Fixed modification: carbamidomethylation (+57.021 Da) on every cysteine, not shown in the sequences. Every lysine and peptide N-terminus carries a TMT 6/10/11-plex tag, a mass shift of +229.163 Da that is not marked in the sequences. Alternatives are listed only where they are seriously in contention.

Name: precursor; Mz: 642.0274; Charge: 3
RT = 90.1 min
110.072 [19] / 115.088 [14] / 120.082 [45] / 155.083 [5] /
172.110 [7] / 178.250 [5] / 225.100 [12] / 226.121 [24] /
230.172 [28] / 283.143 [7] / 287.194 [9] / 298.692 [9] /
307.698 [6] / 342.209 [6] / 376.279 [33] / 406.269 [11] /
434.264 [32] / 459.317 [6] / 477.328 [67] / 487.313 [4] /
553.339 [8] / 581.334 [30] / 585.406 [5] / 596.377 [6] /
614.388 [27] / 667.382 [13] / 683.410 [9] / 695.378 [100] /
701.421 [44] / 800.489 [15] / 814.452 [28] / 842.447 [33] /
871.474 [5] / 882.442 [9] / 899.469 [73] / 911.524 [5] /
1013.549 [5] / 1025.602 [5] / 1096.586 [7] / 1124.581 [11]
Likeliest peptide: GFFNFGPQVSHTK
How sure: confident
Mass error: +10.1 ppm
Explained intensity: 95%
Bonds covered: 11 of 12
From protein: Probable butyrate:acetyl-CoA coenzyme A-transferase (Dhaf_2858, B8FXG2)
Peaks accounted for: 695.378 is b4; 899.469 is b6; 477.328 is y2; 120.082 is imm(F); 701.421 is y4; 842.447 is b5; 376.279 is y1; 434.264 is b2; 581.334 is b3; 814.452 is a5; 230.172 is intact tag; 614.388 is y3; 226.121 is int PQ; 110.072 is imm(H); 800.489 is y5; 667.382 is a4; 225.100 is int SH; 1124.581 is b8; 406.269 is a2; 287.194 is b1; 882.442 is b6-NH3; 298.692 is y3-H2O++; 683.410 is y4-H2O; 553.339 is a3; 1096.586 is a8; 283.143 is int GPQ; 342.209 is y4-H2O++; 307.698 is y3++; 459.317 is y2-H2O; 596.377 is y3-H2O; 911.524 is y6-NH3; 155.083 is int GP; 871.474 is a6; 1025.602 is y7

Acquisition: Sampled organism(s): Desulfitobacterium hafniense DCB-2. Sample conditions: strain: DCB-2; material: cells; extract: OFF-Gel peptide fraction; fraction: 12. enzyme=trypsin. MS/MS on Orbitrap Fusion Lumos, fragmentation by HCD.